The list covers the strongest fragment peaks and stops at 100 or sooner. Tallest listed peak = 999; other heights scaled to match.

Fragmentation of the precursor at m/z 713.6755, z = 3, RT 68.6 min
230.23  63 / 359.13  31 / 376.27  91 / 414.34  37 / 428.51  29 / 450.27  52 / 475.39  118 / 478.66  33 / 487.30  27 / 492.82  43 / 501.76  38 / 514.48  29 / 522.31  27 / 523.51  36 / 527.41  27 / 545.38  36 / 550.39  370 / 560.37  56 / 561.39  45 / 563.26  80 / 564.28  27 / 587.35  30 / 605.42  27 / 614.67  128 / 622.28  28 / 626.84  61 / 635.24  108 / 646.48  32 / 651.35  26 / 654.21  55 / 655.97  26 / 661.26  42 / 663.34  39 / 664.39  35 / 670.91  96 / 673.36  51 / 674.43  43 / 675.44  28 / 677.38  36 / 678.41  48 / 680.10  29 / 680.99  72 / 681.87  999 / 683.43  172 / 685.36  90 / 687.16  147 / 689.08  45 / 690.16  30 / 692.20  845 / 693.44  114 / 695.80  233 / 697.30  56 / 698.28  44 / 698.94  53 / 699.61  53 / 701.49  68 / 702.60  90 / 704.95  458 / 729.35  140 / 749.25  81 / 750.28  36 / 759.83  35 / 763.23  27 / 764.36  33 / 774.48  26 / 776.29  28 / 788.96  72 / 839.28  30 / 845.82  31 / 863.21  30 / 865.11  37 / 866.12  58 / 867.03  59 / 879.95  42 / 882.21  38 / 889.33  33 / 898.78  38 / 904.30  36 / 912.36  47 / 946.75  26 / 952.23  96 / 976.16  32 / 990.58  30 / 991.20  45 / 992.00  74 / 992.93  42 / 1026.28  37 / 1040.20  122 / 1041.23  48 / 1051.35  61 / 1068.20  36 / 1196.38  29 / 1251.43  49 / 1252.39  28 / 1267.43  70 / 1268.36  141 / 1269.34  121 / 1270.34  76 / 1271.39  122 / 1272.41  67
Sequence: (tmt)-NRPEEEDQYWLSMGR (confidence 99%)
Modified residues: a TMT 6/10/11-plex tag on the N-terminus | Share of listed intensity explained: 16% | Bonds covered: 4 of 14 | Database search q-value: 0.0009 | Protein match: GATOR1 complex protein DEPDC5 (DEPDC5, O75140) | Protein positions: 844-858 | Measured neutral mass: 2138.005 Da | Residues whose order the peaks leave open: N1-D7, L11-R15
Annotated peaks: 550.39 = b7++, 563.26 = y5, 564.28 = y5 M+1, 614.67 = b8++, 687.16 = b9-H2O++ or b9-NH3++, 695.80 = b9++, 749.25 = y6, 750.28 = y6 M+1, 912.36 = y7, 1040.20 = y8, 1041.23 = y8 M+1

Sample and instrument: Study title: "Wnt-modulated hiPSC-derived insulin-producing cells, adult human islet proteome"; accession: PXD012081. Biological source: Homo sapiens. Conditions of this sample: run type: fraction series; material: hiPSC-derived pancreatic endocrine cells and adult pancreatic islets (mixed in TMT pool); extract: basic pH reversed-phase peptide fraction. The peptides come from proteins digested with trypsin. Mass spectrometer Orbitrap Fusion, fragmentation CID. Fragments were measured at unit resolution, so match them within 0.5 m/z.